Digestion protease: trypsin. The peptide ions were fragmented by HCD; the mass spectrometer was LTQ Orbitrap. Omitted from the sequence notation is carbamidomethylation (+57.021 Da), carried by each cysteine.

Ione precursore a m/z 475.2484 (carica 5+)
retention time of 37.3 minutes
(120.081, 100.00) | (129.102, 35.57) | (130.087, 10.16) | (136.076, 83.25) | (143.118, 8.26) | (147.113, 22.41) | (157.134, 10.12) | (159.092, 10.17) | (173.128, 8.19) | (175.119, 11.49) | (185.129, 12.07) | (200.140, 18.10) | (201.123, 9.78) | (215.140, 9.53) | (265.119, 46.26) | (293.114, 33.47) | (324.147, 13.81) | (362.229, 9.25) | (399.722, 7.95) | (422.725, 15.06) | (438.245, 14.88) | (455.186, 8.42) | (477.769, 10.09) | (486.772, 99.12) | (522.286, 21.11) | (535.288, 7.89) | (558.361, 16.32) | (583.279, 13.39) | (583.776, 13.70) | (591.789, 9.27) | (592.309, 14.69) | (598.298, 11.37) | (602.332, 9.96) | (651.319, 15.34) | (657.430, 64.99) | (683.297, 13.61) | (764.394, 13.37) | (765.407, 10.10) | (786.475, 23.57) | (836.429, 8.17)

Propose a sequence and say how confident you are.
1. HWMLDKLSGNFAPRPSPGPHK: almost certain, 99%

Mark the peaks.
147.11 -> y1, 438.25 -> y4, 486.77 -> y9++, 522.29 -> y10++, 324.15 -> b2, 455.19 -> b3, 683.30 -> b5, 591.79 -> b10++, 129.10 -> y1-H2O, 130.09 -> y1-NH3, 477.77 -> y9-H2O++, 583.28 -> b10-NH3++, 173.13 -> int LS-CO, 201.12 -> int LS, 120.08 -> immonium F, 159.09 -> immonium W, 583.78 -> b10-NH3++ M+1